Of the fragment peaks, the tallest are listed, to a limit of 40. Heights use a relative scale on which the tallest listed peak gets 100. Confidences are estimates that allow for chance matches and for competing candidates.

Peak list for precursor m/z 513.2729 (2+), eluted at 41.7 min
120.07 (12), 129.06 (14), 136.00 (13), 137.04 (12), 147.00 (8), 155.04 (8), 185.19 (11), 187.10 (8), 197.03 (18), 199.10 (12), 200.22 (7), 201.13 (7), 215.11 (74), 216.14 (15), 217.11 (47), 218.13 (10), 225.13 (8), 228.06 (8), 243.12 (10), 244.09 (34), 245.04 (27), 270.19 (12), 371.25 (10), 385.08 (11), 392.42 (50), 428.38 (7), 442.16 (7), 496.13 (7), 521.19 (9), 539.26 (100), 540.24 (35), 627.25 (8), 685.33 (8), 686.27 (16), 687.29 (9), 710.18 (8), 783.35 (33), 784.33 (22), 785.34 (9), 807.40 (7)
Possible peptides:
1) ELPFPATDK(+8) (99%)
Molecular formula: C41[13C]6H72N8[15N]2O15
Monoisotopic mass: 1024.5321 Da
Error: -0.8 ppm
Backbone bonds with an ion: 7 of 8
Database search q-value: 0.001
Protein: Protein FMP52, mitochondrial (FMP52, P40008)
Precursor neutral mass: 1024.531 Da
Stretches of unproven order: E1-L2
Ion assignments:
539.26: y5
215.11: a2
392.42: y7^2+
540.24: y5 isotope
783.35: y7
686.27: y6
270.19: y2
120.07: imm(F)
243.12: b2
371.25: y3
687.29: y6 isotope
225.13: b2-H2O
155.04: y1
442.16: y4

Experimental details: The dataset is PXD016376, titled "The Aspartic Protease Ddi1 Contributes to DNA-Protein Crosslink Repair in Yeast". Sample from Saccharomyces cerevisiae. Experimental condition: material: chromatin fraction. Proteins were digested with trypsin. Instrument used: Orbitrap Fusion. Fragmentation used: HCD. MS2 resolution: low (0.5 m/z tolerance).